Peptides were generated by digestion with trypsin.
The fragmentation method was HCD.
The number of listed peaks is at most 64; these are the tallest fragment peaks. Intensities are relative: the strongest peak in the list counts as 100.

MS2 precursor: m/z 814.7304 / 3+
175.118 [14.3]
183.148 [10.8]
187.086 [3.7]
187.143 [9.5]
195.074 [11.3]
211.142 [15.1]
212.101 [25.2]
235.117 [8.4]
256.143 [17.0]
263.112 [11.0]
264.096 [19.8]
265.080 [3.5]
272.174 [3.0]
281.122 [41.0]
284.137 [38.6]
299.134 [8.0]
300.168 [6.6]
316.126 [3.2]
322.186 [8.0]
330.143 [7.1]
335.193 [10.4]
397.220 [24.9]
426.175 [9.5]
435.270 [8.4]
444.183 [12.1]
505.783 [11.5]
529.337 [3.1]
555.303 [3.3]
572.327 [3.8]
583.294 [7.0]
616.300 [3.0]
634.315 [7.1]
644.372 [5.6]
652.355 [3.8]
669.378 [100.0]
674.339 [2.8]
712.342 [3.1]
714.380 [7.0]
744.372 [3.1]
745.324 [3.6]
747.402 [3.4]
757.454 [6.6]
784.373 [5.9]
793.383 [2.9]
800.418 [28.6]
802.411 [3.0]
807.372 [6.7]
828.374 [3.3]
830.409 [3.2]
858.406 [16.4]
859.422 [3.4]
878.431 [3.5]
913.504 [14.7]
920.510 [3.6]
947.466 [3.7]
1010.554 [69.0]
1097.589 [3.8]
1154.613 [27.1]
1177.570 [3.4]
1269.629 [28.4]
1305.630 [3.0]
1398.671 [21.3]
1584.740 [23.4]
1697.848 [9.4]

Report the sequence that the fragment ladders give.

The precursor has m/z 814.7304 and charge 3+, which gives a neutral mass of 2441.169 Da.

y series, C-terminal end first, starting from the mass of water plus a proton (19.018):
y1 175.118: +156.100 = R
y2 322.186: +147.068 = F
y3 435.270: +113.084 = L/I
y4 572.327: +137.057 = H
y5 669.378: +97.051 = P
y6 800.418: +131.040 = M
y7 913.504: +113.086 = L/I
y8 1010.554: +97.050 = P
y9 1097.589: +87.035 = S
y10 1154.613: +57.024 = G
y11 1269.629: +115.016 = D
y12 1398.671: +129.042 = E
y13 1584.740: +186.069 = W
Remainder from the last y ion to MH+: 857.44 = a gap of unknown composition

b ions: N-terminus first, starting mass one proton (1.007):
b2 212.101: +211.094 = a mass that would fit N + P
b3 299.134: +87.033 = S
b? 745.324: +446.190 = a gap of unknown composition
b? 858.406: +113.082 = L/I

That gives <gap 211.094>S<gap 446.190>LWEDGSPLMPHLFR; these steps do not settle the rest. Any L could be I.

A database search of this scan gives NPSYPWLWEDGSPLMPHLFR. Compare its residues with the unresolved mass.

211.094: NP, 211.096 by calculation
446.190: YPW, 446.195 by calculation
Total: 2441.163 Da calculated, 2441.169 Da from the precursor.

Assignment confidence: 0.99
Peak labels: 175.118 [y1] | 322.186 [y2] | 435.270 [y3] | 572.327 [y4] | 669.378 [y5] | 335.193 [y5++] | 800.418 [y6] | 913.504 [y7] | 1010.554 [y8] | 505.783 [y8++] | 1097.589 [y9] | 1154.613 [y10] | 1269.629 [y11] | 1398.671 [y12] | 1584.740 [y13] | 1697.848 [y14] | 212.101 [b2] | 299.134 [b3] | 745.324 [b6] | 858.406 [b7] | 555.303 [y4-NH3] | 652.355 [y5-NH3] | 784.373 [y13-NH3++] | 195.074 [b2-NH3] | 281.122 [b3-H2O] | 444.183 [b4-H2O] | 830.409 [a7] | 183.148 [int. PL-CO] | 211.142 [int. PL] | 235.117 [int. PH] | 256.143 [int. PW-CO] | 272.174 [int. WL-CO] | 284.137 [int. PW] | 300.168 [int. WL] | 316.126 [int. WE] | 397.220 [int. PWL] | 712.342 [int. PWLWE] | 744.372 [int. PSYPWL]